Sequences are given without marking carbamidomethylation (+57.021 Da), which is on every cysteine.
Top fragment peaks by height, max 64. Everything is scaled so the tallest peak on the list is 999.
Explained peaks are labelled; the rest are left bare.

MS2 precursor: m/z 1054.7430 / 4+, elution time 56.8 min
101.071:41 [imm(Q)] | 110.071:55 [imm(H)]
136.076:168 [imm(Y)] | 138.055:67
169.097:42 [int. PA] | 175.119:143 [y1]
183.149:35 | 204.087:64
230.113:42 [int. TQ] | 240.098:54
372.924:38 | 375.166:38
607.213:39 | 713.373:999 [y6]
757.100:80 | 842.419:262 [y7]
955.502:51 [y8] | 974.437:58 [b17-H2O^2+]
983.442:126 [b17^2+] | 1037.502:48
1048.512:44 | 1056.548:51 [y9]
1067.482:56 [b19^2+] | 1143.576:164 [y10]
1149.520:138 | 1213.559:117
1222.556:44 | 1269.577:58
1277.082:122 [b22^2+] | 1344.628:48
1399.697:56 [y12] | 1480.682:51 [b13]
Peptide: ETM(+15.99)NPHDIVQDAIHNFSPAYQQYTQQSTLEPGPTWR (confidence 0.90)
PTMs: oxidation on M3
Share of listed intensity explained: 73%
From protein: Transmembrane protein 184B (TMEM184B, Q9Y519)
Location: 342-377
Protein's organism: Homo sapiens

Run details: Sample conditions: material: SDS-PAGE gel band of immunoprecipitate; treatment: immunoprecipitation with monoclonal antibody; extract: antibody pull-down, in-gel digest. Digestion protease: trypsin. Ion dissociation was performed by HCD.